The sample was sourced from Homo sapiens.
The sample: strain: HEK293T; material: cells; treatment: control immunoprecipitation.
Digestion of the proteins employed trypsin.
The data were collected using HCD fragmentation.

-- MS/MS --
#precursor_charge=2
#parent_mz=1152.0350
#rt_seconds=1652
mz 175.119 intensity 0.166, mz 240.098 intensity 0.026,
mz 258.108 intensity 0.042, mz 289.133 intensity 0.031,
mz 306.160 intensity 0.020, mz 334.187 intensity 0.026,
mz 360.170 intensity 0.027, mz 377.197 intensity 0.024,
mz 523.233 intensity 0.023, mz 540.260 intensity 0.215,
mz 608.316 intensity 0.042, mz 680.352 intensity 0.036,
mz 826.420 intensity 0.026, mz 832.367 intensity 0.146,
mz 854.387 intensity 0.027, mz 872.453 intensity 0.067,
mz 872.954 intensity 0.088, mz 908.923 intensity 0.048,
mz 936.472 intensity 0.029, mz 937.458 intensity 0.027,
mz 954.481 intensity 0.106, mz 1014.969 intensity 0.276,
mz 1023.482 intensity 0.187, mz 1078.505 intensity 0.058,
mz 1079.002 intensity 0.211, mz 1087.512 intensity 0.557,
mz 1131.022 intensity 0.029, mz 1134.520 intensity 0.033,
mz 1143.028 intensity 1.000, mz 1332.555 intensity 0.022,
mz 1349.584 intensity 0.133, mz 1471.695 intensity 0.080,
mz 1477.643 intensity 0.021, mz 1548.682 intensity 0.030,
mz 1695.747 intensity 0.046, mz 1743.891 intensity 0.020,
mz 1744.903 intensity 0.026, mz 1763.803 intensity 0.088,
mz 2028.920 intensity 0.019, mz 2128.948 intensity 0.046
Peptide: EQPPRFAQPGSFEYEYAMR
Confidence: 99%
Modifications: none; Theoretical neutral mass: 2302.0477 Da; Error: +3.4 ppm; Intensity explained: 90%; Bond coverage: 11 of 18; Protein match: Non-POU domain-containing octamer-binding protein (NONO, Q15233); Location: 252-270; Taxon: Homo sapiens; Neutral mass: 2302.055 Da; Order taken from the database: P3-R5, P9-E13, Y14-E15
Fragment matches: y1 = 175.119; y2 = 306.160; y3 = 377.197; y4 = 540.260; y6 = 832.367; y11 = 1349.584; y12 = 1477.643; y13 = 1548.682; y14 = 1695.747; y17^2 = 1023.482; y18^2 = 1087.512; b2 = 258.108; b5 = 608.316; b7 = 826.420; b8 = 954.481; b13 = 1471.695; b15 = 1763.803; b18 = 2128.948; y2-NH3 = 289.133; y3-NH3 = 360.170; y4-NH3 = 523.233; y11-NH3 = 1332.555; y17-NH3 = 2028.920; y17-NH3^2 = 1014.969; y18-H2O^2 = 1078.505; y18-NH3^2 = 1079.002; b2-H2O = 240.098; b8-H2O = 936.472; b8-NH3 = 937.458; precursor-H2O^2 = 1143.028